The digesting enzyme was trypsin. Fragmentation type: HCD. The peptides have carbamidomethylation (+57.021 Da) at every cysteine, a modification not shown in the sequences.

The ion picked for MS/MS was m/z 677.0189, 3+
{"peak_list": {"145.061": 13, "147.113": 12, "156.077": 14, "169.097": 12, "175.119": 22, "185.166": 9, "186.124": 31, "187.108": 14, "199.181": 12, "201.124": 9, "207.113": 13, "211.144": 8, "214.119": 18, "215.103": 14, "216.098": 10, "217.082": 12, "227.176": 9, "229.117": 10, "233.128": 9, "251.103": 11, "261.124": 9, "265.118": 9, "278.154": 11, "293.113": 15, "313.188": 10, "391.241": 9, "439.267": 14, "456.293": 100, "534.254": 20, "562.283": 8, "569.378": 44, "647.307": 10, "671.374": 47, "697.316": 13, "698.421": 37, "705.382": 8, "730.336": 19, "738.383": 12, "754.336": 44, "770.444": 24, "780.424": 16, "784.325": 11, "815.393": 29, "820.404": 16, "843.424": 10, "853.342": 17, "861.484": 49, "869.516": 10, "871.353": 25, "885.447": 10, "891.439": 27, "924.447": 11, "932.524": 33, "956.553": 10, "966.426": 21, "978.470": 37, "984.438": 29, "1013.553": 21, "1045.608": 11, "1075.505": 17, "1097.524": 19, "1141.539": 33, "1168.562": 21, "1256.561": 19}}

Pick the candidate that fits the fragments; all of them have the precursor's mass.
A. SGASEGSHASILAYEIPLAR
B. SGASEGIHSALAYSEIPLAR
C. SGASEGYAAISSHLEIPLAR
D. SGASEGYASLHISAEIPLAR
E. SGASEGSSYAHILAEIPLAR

Choice A, SGASEGSHASILAYEIPLAR.

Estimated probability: 99%
Assignments: b2 (145.06); y1 (175.12); b3 (216.10); y4-NH3 (439.27); y4 (456.29); y5 (569.38); y6 (698.42); b9 (784.33); b10-H2O (853.34); y7 (861.48); b10 (871.35); y8 (932.52); b11-H2O (966.43); b11 (984.44); y9 (1045.61); b12 (1097.52); b13 (1168.56)